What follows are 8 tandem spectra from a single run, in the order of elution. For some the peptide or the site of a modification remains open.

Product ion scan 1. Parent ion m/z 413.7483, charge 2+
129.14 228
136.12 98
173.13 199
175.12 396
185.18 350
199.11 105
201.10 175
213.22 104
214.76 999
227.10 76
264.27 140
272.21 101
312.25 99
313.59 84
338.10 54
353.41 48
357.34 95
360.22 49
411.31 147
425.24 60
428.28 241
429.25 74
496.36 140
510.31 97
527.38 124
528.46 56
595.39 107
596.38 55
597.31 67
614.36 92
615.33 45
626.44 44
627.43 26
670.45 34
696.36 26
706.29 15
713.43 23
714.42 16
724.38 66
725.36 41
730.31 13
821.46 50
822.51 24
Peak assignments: {"y1": 175.12, "y2": 272.21, "y3": 428.28, "b3": 312.25, "y3-NH3": 411.31, "y5-NH3": 595.39, "a5": 527.38, "y3 iso1": 429.25, "y5-NH3 iso1": 596.38}
First choice: TLPSRPR
Posterior probability: 80%
Could also be: none in contention
Precursor neutral mass: 825.482 Da

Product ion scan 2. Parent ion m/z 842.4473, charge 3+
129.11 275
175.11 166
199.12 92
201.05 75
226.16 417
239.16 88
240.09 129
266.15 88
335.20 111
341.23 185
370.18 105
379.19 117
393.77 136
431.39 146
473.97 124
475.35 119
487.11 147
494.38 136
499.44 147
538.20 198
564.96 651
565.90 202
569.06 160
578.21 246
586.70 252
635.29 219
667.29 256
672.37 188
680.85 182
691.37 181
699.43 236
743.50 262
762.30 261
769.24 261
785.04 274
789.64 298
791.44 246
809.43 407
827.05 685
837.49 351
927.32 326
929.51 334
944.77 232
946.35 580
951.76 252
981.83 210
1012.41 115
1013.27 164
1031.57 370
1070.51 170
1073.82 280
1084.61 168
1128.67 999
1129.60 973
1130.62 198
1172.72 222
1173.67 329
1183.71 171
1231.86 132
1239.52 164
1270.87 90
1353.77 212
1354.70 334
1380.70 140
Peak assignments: {"y1": 175.11, "y3": 431.39, "y5": 672.37, "y9": 1031.57, "y10": 1128.67, "y10^2": 564.96, "y12": 1353.77, "y18^2": 946.35, "b2^2": 129.11, "b12": 1172.72, "b12^2": 586.70, "b14^2": 699.43, "b19^2": 927.32, "y11-NH3": 1239.52, "b2-H2O": 239.16, "b2-NH3": 240.09, "b11-NH3": 1084.61, "b10^2 or a5": 494.38, "b6 or b13^2": 635.29}
First choice: QKPAPLPPASNAPQPGSSQQIQQR
Posterior probability: 90%
Could also be: none in contention
Modifications: none | Share of listed intensity explained: 35% | Species: Mus musculus | Precursor neutral mass: 2524.320 Da

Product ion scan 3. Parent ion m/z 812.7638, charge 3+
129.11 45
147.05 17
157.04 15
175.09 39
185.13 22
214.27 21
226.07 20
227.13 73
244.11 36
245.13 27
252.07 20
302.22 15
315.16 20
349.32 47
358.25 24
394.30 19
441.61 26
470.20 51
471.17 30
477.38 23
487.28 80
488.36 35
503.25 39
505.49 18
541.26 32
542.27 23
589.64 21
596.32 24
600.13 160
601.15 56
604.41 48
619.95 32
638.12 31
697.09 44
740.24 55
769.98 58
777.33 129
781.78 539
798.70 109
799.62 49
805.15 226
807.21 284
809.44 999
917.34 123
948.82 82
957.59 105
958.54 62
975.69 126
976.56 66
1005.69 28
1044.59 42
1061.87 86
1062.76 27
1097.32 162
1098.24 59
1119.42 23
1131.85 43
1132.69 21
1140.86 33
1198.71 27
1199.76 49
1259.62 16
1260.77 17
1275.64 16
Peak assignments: {"y1": 175.09, "y5": 487.28, "y6": 600.13, "y9": 957.59, "y10": 1044.59, "y12": 1259.62, "y19^2": 948.82, "y21^2": 1061.87, "y22^2": 1097.32, "b3": 315.16, "b5": 541.26, "b6^2": 349.32, "b19^2": 975.69, "b23^2": 1131.85, "b2-NH3": 227.13, "b7-NH3 or y16-H2O^2": 777.33, "parent-H2O^3": 807.21, "y5 iso1": 488.36, "y6 iso1": 601.15, "y9 iso1": 958.54}
First choice: SRAPERPASGPANTSPFLLPAGSR
Posterior probability: 90%
Could also be: none in contention
Modifications: none | Share of listed intensity explained: 34% | Species: Mus musculus | Precursor neutral mass: 2435.270 Da

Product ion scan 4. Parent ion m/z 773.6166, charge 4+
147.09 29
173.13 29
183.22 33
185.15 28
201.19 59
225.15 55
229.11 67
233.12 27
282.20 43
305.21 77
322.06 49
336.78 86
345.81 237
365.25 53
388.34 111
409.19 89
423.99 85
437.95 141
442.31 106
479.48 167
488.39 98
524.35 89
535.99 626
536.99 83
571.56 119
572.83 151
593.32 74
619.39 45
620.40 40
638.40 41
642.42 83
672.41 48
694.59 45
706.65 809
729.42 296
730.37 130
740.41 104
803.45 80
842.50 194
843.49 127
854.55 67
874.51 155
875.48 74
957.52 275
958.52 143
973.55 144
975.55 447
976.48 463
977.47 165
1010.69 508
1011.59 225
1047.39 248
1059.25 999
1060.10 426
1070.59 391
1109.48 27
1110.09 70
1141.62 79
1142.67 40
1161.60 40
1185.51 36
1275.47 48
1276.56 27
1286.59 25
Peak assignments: {"y1": 147.09, "y3": 305.21, "y4": 442.31, "y6": 642.42, "y7": 729.42, "y7^2": 365.25, "y8": 842.50, "y9": 973.55, "y10": 1070.59, "y10^2": 535.99, "y11": 1141.62, "y11^2": 571.56, "y17^2": 854.55, "y20^2": 1010.69, "y21^2": 1059.25, "y21^3": 706.65, "y22^2": 1109.48, "y22^3": 740.41, "b2": 185.15, "b4": 409.19, "b6": 593.32, "b7^2": 345.81, "b8": 803.45, "b9": 874.51, "b9^2": 437.95, "b10": 975.55, "b10^2": 488.39, "y2-NH3": 201.19, "y5-NH3": 524.35, "b10-H2O": 957.52, "y7 iso1": 730.37, "y8 iso1": 843.49, "b9 iso1": 875.48, "b10-H2O iso1": 958.52, "y11 iso1": 1142.67}
First choice: SPHSPSPIATPPSQSSSCSDAPMLSTVHSAK
Posterior probability: 99%
Could also be: none in contention
Modifications: none | Share of listed intensity explained: 70% | Species: Mus musculus | Precursor neutral mass: 3090.437 Da

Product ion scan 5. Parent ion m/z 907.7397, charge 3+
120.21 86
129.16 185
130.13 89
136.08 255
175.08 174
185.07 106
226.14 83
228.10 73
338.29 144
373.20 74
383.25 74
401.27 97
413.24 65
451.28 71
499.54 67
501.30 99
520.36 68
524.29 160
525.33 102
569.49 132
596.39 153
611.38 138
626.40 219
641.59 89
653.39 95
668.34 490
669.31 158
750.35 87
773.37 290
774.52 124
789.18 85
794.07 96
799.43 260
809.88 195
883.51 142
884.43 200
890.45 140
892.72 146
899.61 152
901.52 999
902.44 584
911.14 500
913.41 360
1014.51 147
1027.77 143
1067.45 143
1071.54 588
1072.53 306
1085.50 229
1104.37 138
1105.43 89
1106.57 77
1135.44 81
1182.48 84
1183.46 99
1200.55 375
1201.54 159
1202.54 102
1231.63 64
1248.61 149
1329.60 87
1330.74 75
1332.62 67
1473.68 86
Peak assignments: {"y1": 175.08, "y2": 338.29, "y3": 524.29, "y4": 611.38, "y5": 668.34, "y6": 799.43, "y7": 913.41, "y8": 1014.51, "y9": 1071.54, "y10": 1200.55, "y11": 1329.60, "y13": 1473.68, "y16^2": 911.14, "b4": 401.27, "b7": 626.40, "b8": 773.37, "b9": 901.52, "b9^2": 451.28, "b11": 1085.50, "b12": 1248.61, "b13^2": 653.39, "b20^2": 1027.77, "y10-H2O": 1182.48, "y14-H2O^2": 809.88, "b4-H2O": 383.25, "b9-H2O": 883.51, "b9-NH3": 884.43, "b12-NH3": 1231.63, "a4": 373.20, "y10-NH3 or b23-H2O^2": 1183.46, "imm(F)": 120.21, "imm(Y)": 136.08, "y5 iso1": 669.31, "b8 iso1": 774.52, "b9 iso1": 902.44, "y9 iso1": 1072.53, "y10 iso1": 1201.54, "y11 iso1": 1330.74}
First choice: KANSPAGFQPSYGSEEGTNMGSWYR
Posterior probability: 99%
Could also be: none in contention
Modifications: none | Share of listed intensity explained: 76% | Species: Mus musculus | Precursor neutral mass: 2720.197 Da

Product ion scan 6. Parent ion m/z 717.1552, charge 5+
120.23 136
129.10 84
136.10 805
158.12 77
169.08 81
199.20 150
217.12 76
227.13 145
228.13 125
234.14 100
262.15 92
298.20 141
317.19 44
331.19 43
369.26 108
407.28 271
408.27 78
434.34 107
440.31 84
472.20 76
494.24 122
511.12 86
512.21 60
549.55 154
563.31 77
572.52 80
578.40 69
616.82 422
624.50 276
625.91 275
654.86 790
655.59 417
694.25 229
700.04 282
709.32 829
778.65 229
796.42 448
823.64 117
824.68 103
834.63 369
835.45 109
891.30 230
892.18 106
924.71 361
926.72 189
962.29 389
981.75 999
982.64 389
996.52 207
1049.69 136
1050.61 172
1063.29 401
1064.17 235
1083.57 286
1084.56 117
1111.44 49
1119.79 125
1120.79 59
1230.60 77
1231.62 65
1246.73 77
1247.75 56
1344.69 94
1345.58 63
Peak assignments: {"y3": 407.28, "y4": 494.24, "y7": 709.32, "y8": 796.42, "y10": 996.52, "y11": 1083.57, "y12": 1230.60, "y13": 1344.69, "b15^2": 823.64, "b16^3": 578.40, "b17^2": 924.71, "b18^2": 981.75, "b18^3": 654.86, "b19^2": 1063.29, "b20^2": 1119.79, "a1 or y1-H2O": 129.10, "b17^3 or b11^2": 616.82, "imm(F)": 120.23, "imm(Y)": 136.10, "y3 iso1": 408.27, "y11 iso1": 1084.56, "y13 iso1": 1345.58}
First choice: RGQLGEKDLPHSLVDSDNYLNFSSLSSGASPYK
Posterior probability: 99%
Could also be: none in contention
Modifications: none | Share of listed intensity explained: 52% | Species: Mus musculus | Precursor neutral mass: 3580.740 Da

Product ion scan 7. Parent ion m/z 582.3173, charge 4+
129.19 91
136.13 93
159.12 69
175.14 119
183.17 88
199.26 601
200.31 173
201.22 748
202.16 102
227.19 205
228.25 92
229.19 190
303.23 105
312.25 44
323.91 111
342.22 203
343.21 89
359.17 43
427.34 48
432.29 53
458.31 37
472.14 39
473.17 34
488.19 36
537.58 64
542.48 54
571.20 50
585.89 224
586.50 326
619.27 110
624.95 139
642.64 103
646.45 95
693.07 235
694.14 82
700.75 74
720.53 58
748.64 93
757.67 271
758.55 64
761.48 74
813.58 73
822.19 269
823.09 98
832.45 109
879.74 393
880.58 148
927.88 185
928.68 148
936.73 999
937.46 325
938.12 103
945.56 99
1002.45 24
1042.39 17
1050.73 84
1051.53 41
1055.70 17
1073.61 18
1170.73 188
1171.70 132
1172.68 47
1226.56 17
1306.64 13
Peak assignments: {"y1": 175.14, "y2": 303.23, "y3": 432.29, "y5": 646.45, "y5^2": 323.91, "y6": 761.48, "y7": 832.45, "y8": 945.56, "y9": 1073.61, "y9^2": 537.58, "y10": 1170.73, "y10^2": 585.89, "y11^2": 642.64, "y12^2": 693.07, "y13^2": 757.67, "y14^2": 822.19, "y15^2": 879.74, "y16^2": 936.73, "y16^3": 624.95, "y18^2": 1050.73, "y18^3": 700.75, "b2": 227.19, "b3": 342.22, "a2": 199.26, "a4": 427.34, "y10 iso1": 1171.70}
First choice: LLDINDEETLPKLADTLEKR
Posterior probability: 99%
Could also be: none in contention
Modifications: none | Share of listed intensity explained: 55% | Species: Mus musculus | Precursor neutral mass: 2325.240 Da

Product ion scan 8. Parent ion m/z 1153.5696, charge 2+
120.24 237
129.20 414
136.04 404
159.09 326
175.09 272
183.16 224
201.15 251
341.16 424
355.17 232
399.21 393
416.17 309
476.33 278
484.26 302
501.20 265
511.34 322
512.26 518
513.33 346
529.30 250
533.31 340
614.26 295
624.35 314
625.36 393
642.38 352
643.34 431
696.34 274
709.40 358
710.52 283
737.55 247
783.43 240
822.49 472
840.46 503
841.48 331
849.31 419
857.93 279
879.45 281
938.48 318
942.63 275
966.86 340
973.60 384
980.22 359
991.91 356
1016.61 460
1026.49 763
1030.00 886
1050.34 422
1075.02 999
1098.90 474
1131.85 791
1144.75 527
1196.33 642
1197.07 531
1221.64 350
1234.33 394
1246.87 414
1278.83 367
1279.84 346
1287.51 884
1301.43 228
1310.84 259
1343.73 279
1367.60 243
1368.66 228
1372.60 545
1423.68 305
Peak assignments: {"y5": 709.40, "y6": 822.49, "y10": 1221.64, "y12": 1423.68, "b4": 416.17, "b5": 529.30, "b6": 642.38, "y1-H2O": 129.20, "b4-NH3": 399.21, "b5-H2O": 511.34, "b5-NH3": 512.26, "b6-H2O": 624.35, "b6-NH3": 625.36, "b7-H2O": 737.55, "b13-H2O": 1367.60, "a5": 501.20, "a6": 614.26, "a9": 942.63, "parent-H2O^2": 1144.75, "imm(F)": 120.24, "imm(W)": 159.09}
First choice: QGTELLIQSDNDAVINDWFK
Posterior probability: 90%
Could also be: none in contention
Modifications: none | Share of listed intensity explained: 29% | Species: Mus musculus | Precursor neutral mass: 2305.125 Da

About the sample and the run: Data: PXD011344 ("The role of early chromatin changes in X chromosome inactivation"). The sample comes from Mus musculus. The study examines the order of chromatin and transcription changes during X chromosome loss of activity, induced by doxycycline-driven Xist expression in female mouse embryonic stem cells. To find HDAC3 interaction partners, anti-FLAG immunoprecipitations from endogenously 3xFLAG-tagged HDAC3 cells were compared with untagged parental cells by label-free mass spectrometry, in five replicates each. The proteins had been digested by trypsin. Instrument and fragmentation method: Orbitrap Fusion, HCD. The fragment scans are low resolution (about ±0.5 m/z).